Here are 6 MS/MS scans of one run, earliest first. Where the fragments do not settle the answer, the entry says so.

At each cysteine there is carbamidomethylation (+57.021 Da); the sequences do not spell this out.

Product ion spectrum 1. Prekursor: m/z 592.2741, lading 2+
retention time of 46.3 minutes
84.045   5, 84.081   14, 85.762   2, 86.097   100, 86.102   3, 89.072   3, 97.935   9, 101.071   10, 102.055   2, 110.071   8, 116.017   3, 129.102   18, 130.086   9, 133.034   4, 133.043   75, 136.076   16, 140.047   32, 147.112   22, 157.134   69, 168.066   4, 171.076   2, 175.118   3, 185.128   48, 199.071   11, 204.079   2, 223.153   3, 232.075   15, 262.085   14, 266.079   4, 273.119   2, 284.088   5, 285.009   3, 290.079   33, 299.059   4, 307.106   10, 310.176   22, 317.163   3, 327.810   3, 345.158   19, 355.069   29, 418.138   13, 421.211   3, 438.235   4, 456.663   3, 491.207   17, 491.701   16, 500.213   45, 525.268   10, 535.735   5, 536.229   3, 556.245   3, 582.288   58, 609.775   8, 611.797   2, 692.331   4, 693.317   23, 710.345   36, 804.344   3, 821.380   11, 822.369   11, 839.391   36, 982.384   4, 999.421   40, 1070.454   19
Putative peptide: LACEQGSQYK
How sure: 99%
Close rivals: none found
Share of listed intensity explained: 83%
Species: Nematostella vectensis
Interpreted peaks:
mz,ion
147.112,y1
310.176,y2
438.235,y3
525.268,y4
582.288,y5
710.345,y6
839.391,y7
999.421,y8
500.213,y8++
1070.454,y9
535.735,y9++
185.128,b2
345.158,b3
129.102,y1-H2O
130.086,y1-NH3
421.211,y3-NH3
692.331,y6-H2O
693.317,y6-NH3
821.380,y7-H2O
822.369,y7-NH3
491.207,y8-H2O++
491.701,y8-NH3++
157.134,a2
317.163,a3
204.079,int. AC-CO
232.075,int. AC
262.085,int. CE-CO
273.119,int. QGS
290.079,int. CE
418.138,int. CEQ
84.045,immonium E-H2O
84.081,immonium K-NH3
86.097,immonium L/I
101.071,immonium Q
102.055,immonium E
133.043,immonium C(cam)
136.076,immonium Y

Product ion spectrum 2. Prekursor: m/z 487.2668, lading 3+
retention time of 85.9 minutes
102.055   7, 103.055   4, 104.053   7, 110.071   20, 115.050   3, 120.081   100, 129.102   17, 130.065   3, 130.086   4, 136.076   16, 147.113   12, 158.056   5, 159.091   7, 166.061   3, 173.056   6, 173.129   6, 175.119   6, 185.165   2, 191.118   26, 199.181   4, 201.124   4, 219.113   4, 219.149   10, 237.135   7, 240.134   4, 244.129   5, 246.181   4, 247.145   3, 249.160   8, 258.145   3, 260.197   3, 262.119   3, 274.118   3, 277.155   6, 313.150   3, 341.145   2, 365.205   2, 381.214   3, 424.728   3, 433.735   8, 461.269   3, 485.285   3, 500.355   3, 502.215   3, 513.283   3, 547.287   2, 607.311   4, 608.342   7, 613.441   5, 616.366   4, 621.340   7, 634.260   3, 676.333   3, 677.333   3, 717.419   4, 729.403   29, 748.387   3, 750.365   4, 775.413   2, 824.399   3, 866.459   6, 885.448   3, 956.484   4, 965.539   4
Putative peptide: AFYIVHPTVWAR
How sure: 90%
Close rivals: none found
Share of listed intensity explained: 59%
Species: Nematostella vectensis
Interpreted peaks:
mz,ion
175.119,y1
729.403,y6
365.205,y6++
866.459,y7
433.735,y7++
965.539,y8
621.340,y10++
219.113,b2
424.728,y7-H2O++
191.118,a2
173.129,int. TV-CO
201.124,int. TV
237.135,int. VH
249.160,int. YI-CO
277.155,int. YI
513.283,int. YIVH
110.071,immonium H
120.081,immonium F
136.076,immonium Y
159.091,immonium W

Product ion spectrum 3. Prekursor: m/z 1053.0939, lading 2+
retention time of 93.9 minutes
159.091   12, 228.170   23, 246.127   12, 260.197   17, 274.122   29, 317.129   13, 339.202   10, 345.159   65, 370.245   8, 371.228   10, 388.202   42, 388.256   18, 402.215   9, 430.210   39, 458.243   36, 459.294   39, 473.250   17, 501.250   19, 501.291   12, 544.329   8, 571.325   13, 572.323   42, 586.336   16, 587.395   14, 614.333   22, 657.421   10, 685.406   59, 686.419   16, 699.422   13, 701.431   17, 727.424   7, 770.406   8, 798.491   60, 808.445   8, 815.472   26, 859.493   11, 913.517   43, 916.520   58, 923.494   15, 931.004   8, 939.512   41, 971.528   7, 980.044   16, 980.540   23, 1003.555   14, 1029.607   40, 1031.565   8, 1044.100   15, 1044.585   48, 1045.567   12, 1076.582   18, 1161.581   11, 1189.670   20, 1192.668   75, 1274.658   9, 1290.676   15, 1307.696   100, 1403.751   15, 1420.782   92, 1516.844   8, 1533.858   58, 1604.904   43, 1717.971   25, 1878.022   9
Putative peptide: VKCLALLDYLTNNKAQLK
How sure: 99%
Close rivals: none found
Share of listed intensity explained: 82%
Species: Nematostella vectensis
Interpreted peaks:
mz,ion
260.197,y2
388.256,y3
459.294,y4
701.431,y6
815.472,y7
916.520,y8
1029.607,y9
1192.668,y10
1307.696,y11
1420.782,y12
1533.858,y13
1604.904,y14
1717.971,y15
859.493,y15++
1878.022,y16
939.512,y16++
1003.555,y17++
228.170,b2
388.202,b3
572.323,b5
685.406,b6
798.491,b7
913.517,b8
1076.582,b9
1189.670,b10
923.494,b16++
980.044,b17++
370.245,y3-H2O
371.228,y3-NH3
1290.676,y11-NH3
1403.751,y12-NH3
1516.844,y13-NH3
931.004,y16-NH3++
586.336,b10-H2O++
971.528,b17-NH3++
544.329,a5
1044.585,parent-NH3++
246.127,int. CL-CO
274.122,int. CL
345.159,int. CLA
402.215,int. KCL
458.243,int. CLAL
980.540,b17++ iso1

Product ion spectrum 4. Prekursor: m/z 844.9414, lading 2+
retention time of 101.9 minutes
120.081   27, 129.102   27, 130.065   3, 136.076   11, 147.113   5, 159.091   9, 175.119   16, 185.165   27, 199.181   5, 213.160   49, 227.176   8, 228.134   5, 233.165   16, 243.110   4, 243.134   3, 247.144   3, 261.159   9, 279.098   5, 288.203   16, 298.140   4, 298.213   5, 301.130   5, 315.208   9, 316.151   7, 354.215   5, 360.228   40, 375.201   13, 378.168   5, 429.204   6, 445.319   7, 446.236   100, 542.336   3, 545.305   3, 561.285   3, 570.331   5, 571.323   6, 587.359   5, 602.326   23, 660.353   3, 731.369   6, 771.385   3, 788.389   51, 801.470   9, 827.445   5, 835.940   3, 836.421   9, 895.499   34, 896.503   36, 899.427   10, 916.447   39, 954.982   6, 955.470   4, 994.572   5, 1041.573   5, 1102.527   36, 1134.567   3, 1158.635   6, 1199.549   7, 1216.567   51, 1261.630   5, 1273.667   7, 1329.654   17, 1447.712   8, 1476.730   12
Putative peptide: LKWNGLDDFLNTPR
How sure: 90%
Close rivals: none found
Share of listed intensity explained: 15%
Species: Nematostella vectensis
Interpreted peaks:
mz,ion
175.119,y1
1261.630,y11
1447.712,y12
788.389,y13++
827.445,b7
835.940,parent-H2O++
836.421,parent-NH3++
120.081,immonium F
159.091,immonium W

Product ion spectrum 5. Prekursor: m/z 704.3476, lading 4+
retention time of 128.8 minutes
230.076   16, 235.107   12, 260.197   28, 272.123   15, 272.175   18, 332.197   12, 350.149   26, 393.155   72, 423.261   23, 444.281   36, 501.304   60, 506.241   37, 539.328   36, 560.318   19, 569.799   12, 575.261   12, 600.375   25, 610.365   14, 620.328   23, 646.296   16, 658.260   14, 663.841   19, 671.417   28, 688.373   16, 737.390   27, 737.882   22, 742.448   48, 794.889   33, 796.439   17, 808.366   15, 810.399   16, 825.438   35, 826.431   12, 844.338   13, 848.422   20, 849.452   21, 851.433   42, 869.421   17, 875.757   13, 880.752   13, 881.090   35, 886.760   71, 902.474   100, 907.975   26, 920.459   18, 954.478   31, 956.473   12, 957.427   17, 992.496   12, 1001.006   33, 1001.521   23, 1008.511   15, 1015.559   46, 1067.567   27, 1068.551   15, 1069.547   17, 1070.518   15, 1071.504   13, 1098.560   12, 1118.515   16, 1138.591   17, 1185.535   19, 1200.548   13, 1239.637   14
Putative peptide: GVDNSFGHWLLDFSTAIEHQHYIK
How sure: 99%
Close rivals: none found
Share of listed intensity explained: 37%
Species: Nematostella vectensis
Interpreted peaks:
mz,ion
260.197,y2
423.261,y3
560.318,y4
688.373,y5
825.438,y6
954.478,y7
1067.567,y8
1138.591,y9
569.799,y9++
1239.637,y10
620.328,y10++
663.841,y11++
737.390,y12++
794.889,y13++
851.433,y14++
907.975,y15++
1001.006,y16++
1069.547,y17++
810.399,y20+++
848.422,y21+++
886.760,y22+++
272.123,b3
992.496,y16-NH3++

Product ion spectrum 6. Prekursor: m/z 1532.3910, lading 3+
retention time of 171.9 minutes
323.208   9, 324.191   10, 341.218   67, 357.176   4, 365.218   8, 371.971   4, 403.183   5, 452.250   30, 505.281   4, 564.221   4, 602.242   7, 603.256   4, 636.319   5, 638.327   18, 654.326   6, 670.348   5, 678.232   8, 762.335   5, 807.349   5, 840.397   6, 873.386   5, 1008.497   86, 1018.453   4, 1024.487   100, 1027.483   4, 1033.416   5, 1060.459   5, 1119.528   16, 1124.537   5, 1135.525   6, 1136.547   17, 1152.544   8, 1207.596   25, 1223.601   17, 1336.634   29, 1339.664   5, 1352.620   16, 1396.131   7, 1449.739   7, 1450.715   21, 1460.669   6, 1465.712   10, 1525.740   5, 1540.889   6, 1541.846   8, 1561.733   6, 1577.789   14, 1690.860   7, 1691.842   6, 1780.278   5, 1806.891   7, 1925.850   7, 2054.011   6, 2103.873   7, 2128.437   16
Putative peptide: QLVPTMCGMPLNMHLISSMVSDVTM[Oxidation]DLQIEAQPSWWSFAK
How sure: 45%
Close rivals: QLVPTMCGMPLNMHLISSM[Oxidation]VSDVTMDLQIEAQPSWWSFAK (confidence 25%); QLVPTMCGMPLNM[Oxidation]HLISSMVSDVTMDLQIEAQPSWWSFAK (confidence 15%); something unlisted (confidence 15%)
The doubt is over which residue is modified.
Species: Nematostella vectensis
Interpreted peaks (first sequence):
mz,ion
365.218,y3
452.250,y4
638.327,y5
1008.497,y8
1136.547,y9
1207.596,y10
1336.634,y11
1449.739,y12
1577.789,y13
1690.860,y14
1027.483,y17++
1561.733,y27++
341.218,b3
670.348,b6
1018.453,b9
1119.528,y9-NH3
323.208,b3-H2O
324.191,b3-NH3
357.176,int. DLQ
403.183,int. SDVT

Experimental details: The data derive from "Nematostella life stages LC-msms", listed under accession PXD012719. The biological material was derived from Nematostella vectensis. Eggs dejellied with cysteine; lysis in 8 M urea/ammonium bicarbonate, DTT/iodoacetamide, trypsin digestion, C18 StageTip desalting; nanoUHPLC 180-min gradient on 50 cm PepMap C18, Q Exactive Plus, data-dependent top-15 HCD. Digestion: trypsin. MS/MS fragmentation: HCD.